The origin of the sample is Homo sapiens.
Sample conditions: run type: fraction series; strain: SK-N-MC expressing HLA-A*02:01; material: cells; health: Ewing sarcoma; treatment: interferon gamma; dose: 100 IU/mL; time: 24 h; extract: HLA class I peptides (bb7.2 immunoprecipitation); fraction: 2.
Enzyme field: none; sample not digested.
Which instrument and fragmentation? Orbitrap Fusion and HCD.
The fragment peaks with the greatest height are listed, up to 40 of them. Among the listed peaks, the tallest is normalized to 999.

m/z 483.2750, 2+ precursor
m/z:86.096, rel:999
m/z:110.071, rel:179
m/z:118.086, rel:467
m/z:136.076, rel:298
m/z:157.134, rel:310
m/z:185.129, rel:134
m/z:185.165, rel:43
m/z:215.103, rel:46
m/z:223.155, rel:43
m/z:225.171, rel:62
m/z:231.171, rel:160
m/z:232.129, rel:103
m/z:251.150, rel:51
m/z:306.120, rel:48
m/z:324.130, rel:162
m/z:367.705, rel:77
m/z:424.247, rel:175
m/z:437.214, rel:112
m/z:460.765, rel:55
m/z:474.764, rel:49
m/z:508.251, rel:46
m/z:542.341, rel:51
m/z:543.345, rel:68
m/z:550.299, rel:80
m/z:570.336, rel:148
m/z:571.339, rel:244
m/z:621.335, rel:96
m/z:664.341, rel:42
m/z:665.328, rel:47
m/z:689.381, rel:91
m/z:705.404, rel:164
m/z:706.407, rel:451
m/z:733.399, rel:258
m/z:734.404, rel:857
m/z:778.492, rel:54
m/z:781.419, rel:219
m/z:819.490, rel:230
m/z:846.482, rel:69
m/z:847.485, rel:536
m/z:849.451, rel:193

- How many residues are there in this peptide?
  Length: 9 residues.

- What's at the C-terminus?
  Valine [V].

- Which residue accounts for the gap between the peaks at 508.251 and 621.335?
  The observed gap, 113.084, agrees with the residue mass of leucine or isoleucine (L/I), 113.084.

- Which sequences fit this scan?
  ALGEHLLNV
Probability correct: 99%

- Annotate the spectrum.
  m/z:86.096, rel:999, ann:imm(L/I)
m/z:110.071, rel:179, ann:imm(H)
m/z:118.086, rel:467, ann:y1
m/z:136.076, rel:298, ann:none
m/z:157.134, rel:310, ann:a2
m/z:185.129, rel:134, ann:b2
m/z:185.165, rel:43, ann:none
m/z:215.103, rel:46, ann:y2-NH3
m/z:223.155, rel:43, ann:none
m/z:225.171, rel:62, ann:none
m/z:231.171, rel:160, ann:none
m/z:232.129, rel:103, ann:y2
m/z:251.150, rel:51, ann:none
m/z:306.120, rel:48, ann:internal GEH-H2O
m/z:324.130, rel:162, ann:internal GEH
m/z:367.705, rel:77, ann:none
m/z:424.247, rel:175, ann:none
m/z:437.214, rel:112, ann:internal LGEH
m/z:460.765, rel:55, ann:none
m/z:474.764, rel:49, ann:precursor-NH3^2
m/z:508.251, rel:46, ann:b5
m/z:542.341, rel:51, ann:none
m/z:543.345, rel:68, ann:none
m/z:550.299, rel:80, ann:none
m/z:570.336, rel:148, ann:none
m/z:571.339, rel:244, ann:none
m/z:621.335, rel:96, ann:b6
m/z:664.341, rel:42, ann:none
m/z:665.328, rel:47, ann:none
m/z:689.381, rel:91, ann:none
m/z:705.404, rel:164, ann:none
m/z:706.407, rel:451, ann:none
m/z:733.399, rel:258, ann:none
m/z:734.404, rel:857, ann:none
m/z:778.492, rel:54, ann:none
m/z:781.419, rel:219, ann:y7
m/z:819.490, rel:230, ann:none
m/z:846.482, rel:69, ann:none
m/z:847.485, rel:536, ann:none
m/z:849.451, rel:193, ann:none

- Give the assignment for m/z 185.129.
  Ion b2 is the peak at m/z 185.129: the first 2 residues (AL), charge 1+.

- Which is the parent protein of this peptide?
  Bromodomain adjacent to zinc finger domain protein 2B (BAZ2B, Q9UIF8), residues 1161 to 1169.

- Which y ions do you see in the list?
  y1, y2 and y7.

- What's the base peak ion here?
  The annotation at m/z 86.096 is imm(L/I), which stands for the immonium ion of leucine or isoleucine.